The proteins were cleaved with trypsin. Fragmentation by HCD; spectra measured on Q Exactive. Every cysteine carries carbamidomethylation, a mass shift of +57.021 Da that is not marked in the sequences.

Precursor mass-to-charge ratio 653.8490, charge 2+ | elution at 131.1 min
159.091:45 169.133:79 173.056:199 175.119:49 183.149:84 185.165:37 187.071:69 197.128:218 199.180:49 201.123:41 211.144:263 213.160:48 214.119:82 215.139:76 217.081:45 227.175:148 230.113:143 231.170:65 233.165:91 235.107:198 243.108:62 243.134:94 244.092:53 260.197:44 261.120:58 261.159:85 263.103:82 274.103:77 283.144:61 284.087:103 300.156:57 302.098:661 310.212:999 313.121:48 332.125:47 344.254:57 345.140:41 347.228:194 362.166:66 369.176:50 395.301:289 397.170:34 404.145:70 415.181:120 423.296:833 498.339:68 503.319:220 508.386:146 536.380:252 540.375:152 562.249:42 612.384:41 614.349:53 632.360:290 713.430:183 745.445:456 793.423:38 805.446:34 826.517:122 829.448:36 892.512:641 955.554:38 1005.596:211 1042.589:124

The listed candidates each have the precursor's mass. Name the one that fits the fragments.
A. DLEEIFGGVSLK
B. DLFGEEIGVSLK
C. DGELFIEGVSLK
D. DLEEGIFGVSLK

The peptide is DGELFIEGVSLK (C).

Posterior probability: 99%
Peak labels: 173.056 is b2; 260.197 is y2; 274.103 is a3; 284.087 is b3-H2O; 300.156 is int. GEL; 302.098 is b3; 347.228 is y3; 397.170 is b4-H2O; 415.181 is b4; 503.319 is y5; 562.249 is b5; 614.349 is y6-H2O; 632.360 is y6; 745.445 is y7; 892.512 is y8; 1005.596 is y9